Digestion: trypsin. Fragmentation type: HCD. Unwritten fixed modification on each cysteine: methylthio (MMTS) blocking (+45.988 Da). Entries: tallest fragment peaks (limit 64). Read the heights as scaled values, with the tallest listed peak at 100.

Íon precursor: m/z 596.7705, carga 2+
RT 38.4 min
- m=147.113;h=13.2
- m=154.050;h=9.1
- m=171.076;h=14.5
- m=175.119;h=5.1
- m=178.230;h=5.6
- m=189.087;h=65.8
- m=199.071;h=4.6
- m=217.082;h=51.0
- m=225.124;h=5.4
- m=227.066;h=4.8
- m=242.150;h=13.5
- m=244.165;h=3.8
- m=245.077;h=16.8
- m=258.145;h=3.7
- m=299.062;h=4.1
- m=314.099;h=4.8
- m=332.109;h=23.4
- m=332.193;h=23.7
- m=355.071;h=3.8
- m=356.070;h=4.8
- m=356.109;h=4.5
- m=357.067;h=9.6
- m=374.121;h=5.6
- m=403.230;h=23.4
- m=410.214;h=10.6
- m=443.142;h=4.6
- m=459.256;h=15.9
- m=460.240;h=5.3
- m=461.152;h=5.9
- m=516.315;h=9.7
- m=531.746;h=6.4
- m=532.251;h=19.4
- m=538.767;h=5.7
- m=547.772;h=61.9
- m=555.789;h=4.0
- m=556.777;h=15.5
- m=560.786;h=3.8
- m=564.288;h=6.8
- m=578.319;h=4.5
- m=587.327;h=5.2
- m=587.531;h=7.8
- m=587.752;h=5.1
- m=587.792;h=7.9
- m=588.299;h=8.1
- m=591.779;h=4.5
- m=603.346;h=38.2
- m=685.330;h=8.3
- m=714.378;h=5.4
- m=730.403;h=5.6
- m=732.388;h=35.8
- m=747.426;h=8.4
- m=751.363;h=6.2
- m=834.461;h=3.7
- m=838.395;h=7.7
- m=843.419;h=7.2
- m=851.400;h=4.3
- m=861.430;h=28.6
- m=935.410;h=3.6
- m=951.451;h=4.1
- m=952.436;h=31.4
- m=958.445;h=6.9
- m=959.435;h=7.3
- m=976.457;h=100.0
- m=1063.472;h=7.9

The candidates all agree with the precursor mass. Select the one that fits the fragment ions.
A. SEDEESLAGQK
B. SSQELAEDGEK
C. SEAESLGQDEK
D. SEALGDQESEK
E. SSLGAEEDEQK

A (SEDEESLAGQK). b and y ions matched in the spectrum: 11 for A, 1 for B, 3 for C, 3 for D and 1 for E.

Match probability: 99%
Interpreted peaks:
147.113 → y1+ +K
332.193 → y3+ +GQ
403.230 → y4+ +A
516.315 → y5+ +L
603.346 → y6+ +S
732.388 → y7+ +E
861.430 → y8+ +E
976.457 → y9+ +D
217.082 → b2+ +SE
332.109 → b3+ +D
461.152 → b4+ +E
258.145 → y2-NH3+
714.378 → y7-H2O+
843.419 → y8-H2O+
958.445 → y9-H2O+
959.435 → y9-NH3+
199.071 → b2-H2O+
314.099 → b3-H2O+
443.142 → b4-H2O+
189.087 → a2+
227.066 → int ED-H2O
242.150 → int LAG
245.077 → int ED
356.109 → int EDE-H2O
374.121 → int EDE